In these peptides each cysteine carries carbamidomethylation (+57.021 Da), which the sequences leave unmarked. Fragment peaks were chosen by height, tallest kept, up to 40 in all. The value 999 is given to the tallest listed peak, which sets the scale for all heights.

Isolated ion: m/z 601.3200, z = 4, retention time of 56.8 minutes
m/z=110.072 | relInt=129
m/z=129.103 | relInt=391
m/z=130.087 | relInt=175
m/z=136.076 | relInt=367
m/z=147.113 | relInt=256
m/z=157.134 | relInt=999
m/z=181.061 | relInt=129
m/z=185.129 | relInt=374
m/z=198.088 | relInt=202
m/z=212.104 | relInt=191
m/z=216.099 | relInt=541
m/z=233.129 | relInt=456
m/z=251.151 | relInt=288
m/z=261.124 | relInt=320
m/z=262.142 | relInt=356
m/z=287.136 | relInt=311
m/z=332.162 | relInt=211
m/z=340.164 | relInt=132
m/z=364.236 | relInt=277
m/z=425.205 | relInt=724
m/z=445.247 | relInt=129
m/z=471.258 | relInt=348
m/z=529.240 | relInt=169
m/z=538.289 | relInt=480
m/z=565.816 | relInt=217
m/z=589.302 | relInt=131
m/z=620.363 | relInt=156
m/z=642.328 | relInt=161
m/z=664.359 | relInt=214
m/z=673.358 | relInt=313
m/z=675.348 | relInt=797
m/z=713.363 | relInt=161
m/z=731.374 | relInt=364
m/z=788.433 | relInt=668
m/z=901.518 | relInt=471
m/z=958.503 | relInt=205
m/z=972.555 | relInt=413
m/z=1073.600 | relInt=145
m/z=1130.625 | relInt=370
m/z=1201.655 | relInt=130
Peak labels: y1+ +K (147.113), y2+ +D (262.142), y3+ +Y (425.205), y4+ +I (538.289), y5+ +H (675.348), y6+ +L (788.433), y7+ +L (901.518), y8+ +A (972.555), y9+ +T (1073.600), y10+ +G (1130.625), y10++ (565.816), y11+ +A (1201.655), y13++ +GS (673.358), b2+ +AI (185.129), b5+ +SQA (471.258), b7+ +PY (731.374), b10+ +LGG (958.503), y1-H2O+ (129.103), y1-NH3+ (130.087), y13-H2O++ (664.359), b7-H2O+ (713.363), a2+ (157.134), int. SQ-H2O (198.088), int. SQ (216.099), int. PY-CO (233.129), int. LH (251.151), int. PY (261.124), int. SQA (287.136), int. APY (332.162), int. LLH (364.236), int. APYL (445.247), int. HIYD (529.240), immonium H (110.072), immonium Y (136.076)
Match: AISQAPYLGGVGSAGTALLHIYDK (prob. 0.90)
Formula: C109H172N28O33 | Calculated mass: 2401.2642 Da | Matched intensity: 93% | Cleavages seen: 16 of 23 | Species: Homo sapiens | Residues the ladder does not order: A1-I2, S3-A5, P6-Y7, L8-G10, G12-S13

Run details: The origin of the sample is Homo sapiens. Enzyme used for proteolysis: trypsin. Which fragmentation method? HCD.